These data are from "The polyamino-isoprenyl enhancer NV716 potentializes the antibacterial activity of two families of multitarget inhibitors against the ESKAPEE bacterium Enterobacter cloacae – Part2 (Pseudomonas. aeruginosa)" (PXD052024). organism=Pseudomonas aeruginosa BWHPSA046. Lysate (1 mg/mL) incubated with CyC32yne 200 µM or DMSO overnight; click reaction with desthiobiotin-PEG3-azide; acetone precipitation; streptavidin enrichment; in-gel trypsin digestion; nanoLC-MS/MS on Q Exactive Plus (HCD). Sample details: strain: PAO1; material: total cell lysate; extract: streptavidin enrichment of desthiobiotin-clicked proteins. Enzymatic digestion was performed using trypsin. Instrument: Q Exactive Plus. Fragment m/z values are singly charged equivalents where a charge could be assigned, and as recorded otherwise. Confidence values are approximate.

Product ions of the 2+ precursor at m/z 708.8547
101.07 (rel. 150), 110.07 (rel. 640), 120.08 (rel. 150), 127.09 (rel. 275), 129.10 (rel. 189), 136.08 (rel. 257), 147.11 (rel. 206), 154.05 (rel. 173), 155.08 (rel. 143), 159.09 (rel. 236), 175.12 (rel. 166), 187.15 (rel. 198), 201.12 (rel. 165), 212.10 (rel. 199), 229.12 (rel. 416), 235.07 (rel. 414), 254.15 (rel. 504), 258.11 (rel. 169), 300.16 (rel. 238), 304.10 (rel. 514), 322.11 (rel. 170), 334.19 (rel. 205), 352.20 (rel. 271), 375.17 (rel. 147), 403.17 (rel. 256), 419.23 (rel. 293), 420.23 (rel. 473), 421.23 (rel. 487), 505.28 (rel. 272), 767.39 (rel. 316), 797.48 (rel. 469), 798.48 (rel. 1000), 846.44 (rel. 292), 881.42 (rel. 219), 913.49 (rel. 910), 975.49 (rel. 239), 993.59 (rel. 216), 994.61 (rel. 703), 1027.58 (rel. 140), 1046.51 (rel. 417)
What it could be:
1. IDAAAEGDIEWVK: 99%
Molecular formula: C63H97N15O22
Monoisotopic mass: 1415.6933 Da
Cleavages seen: 6 of 12
Protein's organism: Pseudomonas aeruginosa
Order not shown by the fragments: I1-D2, G7-V12
Fragment assignments: y_1-H2O+ (129.10), y_1+ (147.11), Imm-W (159.09), a_2+ (201.12), b_2+ (229.12), b_3+ (300.16), y_7+ (846.44), y_8+ (975.49), y_9+ (1046.51)